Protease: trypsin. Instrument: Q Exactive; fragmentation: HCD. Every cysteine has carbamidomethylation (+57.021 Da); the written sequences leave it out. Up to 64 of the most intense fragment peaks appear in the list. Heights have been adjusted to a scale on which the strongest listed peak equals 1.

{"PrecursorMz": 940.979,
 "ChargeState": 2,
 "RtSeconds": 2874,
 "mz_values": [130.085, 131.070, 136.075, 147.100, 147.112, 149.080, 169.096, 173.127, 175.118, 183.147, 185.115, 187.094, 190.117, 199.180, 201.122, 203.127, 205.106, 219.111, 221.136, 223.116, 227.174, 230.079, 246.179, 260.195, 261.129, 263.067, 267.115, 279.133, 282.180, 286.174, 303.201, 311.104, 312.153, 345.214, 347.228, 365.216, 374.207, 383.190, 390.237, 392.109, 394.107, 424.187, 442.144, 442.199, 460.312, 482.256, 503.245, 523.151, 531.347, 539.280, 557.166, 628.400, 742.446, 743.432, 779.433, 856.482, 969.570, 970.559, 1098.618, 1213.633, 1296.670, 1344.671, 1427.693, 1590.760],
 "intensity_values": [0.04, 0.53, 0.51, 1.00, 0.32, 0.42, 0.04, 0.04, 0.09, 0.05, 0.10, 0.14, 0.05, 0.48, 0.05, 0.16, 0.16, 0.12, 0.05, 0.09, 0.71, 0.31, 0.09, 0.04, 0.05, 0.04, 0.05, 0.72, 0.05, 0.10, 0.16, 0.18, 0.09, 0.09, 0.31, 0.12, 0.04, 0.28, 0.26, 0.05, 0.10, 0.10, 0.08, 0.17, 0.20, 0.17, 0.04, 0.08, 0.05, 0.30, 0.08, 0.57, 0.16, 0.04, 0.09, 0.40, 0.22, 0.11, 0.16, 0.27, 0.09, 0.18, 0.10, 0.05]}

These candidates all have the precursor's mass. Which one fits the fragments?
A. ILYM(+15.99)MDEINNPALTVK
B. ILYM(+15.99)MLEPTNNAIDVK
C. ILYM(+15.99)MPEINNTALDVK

A, that is, ILYM(+15.99)MDEINNPALTVK.

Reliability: 95%
Other candidates: ILYMM(+15.99)DEINNPALTVK: 5%
Matched peaks for the leading candidate:
mz,ion
130.085,y1-NH3+
136.075,immonium Y
147.112,y1+
169.096,int(PA)
173.127,int(TV-CO)
199.180,a2+
201.122,int(TV)
227.174,b2+
246.179,y2+
282.180,int(PAL)
286.174,int(ALT)
311.104,int(YM(+15.99))
347.228,y3+
390.237,b3+
394.107,int(M(+15.99)MD)
424.187,int(LYM(+15.99))
442.144,int(YM(+15.99)M)
460.312,y4+
523.151,int(M(+15.99)MDE)
531.347,y5+
628.400,y6+
742.446,y7+
856.482,y8+
969.570,y9+
1098.618,y10+
1213.633,y11+
1344.671,y12+